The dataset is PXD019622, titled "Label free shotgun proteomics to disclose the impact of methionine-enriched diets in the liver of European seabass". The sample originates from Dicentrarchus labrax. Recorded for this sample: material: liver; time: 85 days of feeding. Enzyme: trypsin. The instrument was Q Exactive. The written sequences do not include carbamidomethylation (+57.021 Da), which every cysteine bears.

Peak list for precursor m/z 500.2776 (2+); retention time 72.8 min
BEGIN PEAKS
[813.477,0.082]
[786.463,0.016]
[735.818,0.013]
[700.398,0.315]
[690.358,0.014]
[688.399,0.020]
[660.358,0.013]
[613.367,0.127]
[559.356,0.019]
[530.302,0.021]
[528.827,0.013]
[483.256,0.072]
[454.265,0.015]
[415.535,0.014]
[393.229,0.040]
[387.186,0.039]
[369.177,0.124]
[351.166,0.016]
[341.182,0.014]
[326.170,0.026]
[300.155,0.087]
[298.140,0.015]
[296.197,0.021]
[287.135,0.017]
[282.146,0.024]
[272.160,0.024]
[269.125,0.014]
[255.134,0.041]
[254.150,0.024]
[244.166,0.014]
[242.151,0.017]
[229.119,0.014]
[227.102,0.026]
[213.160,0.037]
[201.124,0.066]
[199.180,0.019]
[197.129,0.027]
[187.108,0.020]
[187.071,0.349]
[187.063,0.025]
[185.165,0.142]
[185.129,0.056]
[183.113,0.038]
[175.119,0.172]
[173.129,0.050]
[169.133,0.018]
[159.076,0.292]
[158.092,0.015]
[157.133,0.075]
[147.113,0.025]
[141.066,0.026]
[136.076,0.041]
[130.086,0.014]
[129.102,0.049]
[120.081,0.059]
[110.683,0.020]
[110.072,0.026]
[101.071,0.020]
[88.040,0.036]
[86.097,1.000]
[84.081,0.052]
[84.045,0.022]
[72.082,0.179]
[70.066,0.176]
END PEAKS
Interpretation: DALSLPVER - firm
Mods: none
Molecular formula: C43H74N12O15
Mass error: +1.0 ppm
Bonds covered: 4 of 8
Source protein: adenosine deaminase (ada2a, A0A8P4G042)
Residues: 353-361
Peak annotations:
| m/z | ion |
|---|---|
| 70.066 | imm(P) |
| 72.082 | imm(V) |
| 84.045 | imm(E-H2O) |
| 86.097 | imm(L/I) |
| 88.040 | a1 |
| 157.133 | internal-AL-CO |
| 158.092 | y1-NH3 |
| 159.076 | a2 |
| 169.133 | internal-PV-CO |
| 173.129 | internal-LS-CO |
| 175.119 | y1 |
| 183.113 | internal-LS-H2O |
| 185.129 | internal-AL |
| 187.071 | b2 |
| 197.129 | internal-PV |
| 201.124 | internal-LS |
| 229.119 | internal-VE |
| 272.160 | a3 |
| 282.146 | b3-H2O |
| 287.135 | y2-NH3 |
| 300.155 | b3 |
| 326.170 | internal-PVE |
| 369.177 | b4-H2O |
| 387.186 | b4 |
| 483.256 | y4-NH3 |
| 613.367 | y5 |
| 700.398 | y6 |
| 813.477 | y7 |